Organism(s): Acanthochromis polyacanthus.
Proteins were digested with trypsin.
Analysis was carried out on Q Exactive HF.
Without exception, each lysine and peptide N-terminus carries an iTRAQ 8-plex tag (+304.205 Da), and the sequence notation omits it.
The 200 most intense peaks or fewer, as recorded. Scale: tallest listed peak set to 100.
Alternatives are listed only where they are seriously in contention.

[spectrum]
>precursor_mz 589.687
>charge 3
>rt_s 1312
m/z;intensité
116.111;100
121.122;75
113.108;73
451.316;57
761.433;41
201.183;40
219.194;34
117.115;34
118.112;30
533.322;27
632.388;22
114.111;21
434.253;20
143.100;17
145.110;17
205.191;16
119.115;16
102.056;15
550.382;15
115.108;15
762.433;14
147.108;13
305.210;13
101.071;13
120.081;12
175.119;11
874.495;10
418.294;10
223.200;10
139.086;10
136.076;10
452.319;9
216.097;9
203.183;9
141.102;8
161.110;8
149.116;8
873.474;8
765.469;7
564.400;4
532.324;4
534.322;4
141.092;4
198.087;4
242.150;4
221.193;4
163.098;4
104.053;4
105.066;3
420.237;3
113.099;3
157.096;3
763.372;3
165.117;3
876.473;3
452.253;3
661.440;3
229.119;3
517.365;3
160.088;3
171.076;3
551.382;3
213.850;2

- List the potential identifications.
  EVVELQSQVK
Estimated probability: 0.99

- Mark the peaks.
  101.071 imm. Q | 102.056 imm. E | 113.108 reporter | 114.111 reporter | 115.108 reporter | 116.111 reporter | 117.115 reporter | 118.112 reporter | 119.115 reporter | 121.122 reporter | 305.210 intact tag | 434.253 b(1) | 451.316 y(1) | 452.319 y(1) 13C | 533.322 b(2) | 534.322 b(2) 13C | 550.382 y(2) | 551.382 y(2) 13C | 632.388 b(3) | 761.433 b(4) | 762.433 b(4) 13C | 765.469 y(4)

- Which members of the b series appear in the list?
  b1, b2, b3 and b4.

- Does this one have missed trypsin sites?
  There are none.

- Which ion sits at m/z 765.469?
  m/z: 765.469 | Ion: y(4) | Description: the last 4 residues (SQVK), charge 1+

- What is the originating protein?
  Spectrin beta chain (A0A3Q1EPW2), residues 1413 to 1422 (not unique: other genes encoding it, 2).